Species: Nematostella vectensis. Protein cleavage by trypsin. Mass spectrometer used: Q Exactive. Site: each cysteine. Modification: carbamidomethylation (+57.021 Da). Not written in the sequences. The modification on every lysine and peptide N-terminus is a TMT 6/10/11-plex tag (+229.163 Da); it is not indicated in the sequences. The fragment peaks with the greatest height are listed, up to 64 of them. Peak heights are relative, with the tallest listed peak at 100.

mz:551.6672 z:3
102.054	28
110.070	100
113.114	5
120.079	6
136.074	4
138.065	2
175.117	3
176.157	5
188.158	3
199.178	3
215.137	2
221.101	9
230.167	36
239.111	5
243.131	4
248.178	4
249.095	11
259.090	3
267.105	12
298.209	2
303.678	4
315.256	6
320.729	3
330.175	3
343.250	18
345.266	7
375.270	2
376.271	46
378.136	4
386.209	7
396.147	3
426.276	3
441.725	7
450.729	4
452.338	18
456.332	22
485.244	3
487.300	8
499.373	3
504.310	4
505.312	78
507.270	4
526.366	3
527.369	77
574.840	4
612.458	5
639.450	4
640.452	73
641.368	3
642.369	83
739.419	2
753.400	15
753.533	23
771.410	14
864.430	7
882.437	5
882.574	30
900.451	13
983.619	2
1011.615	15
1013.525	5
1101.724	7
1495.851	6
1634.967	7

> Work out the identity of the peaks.
y1 +K 376.271, y2 +E 505.312, y3 +H 642.369, y4 +E 771.410, y4^2 386.209, y5 +E 900.451, y5^2 450.729, y6 +I 1013.525, y6^2 507.270, b1 +L 343.250, b2 +L 456.332, b3 +A 527.369, b4 +I 640.452, b5 +I 753.533, b6 +E 882.574, b7 +E 1011.615, b8^2 +H 574.840, y2-H2O 487.300, y4-H2O 753.400, y5-H2O 882.437, y5-H2O^2 441.725, a1 315.256, a3 499.373, a4 612.458, a7 983.619, int. IE-CO 215.137, int. EH-CO 239.111, int. IE 243.131, int. EH-H2O 249.095, int. EE 259.090, int. EH 267.105, int. LAI 298.209, int. EEH-H2O 378.136, int. EEH 396.147, Imm-E 102.054, Imm-H 110.070, whole tag 230.167

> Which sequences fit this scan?
LLAIIEEHEK (0.99)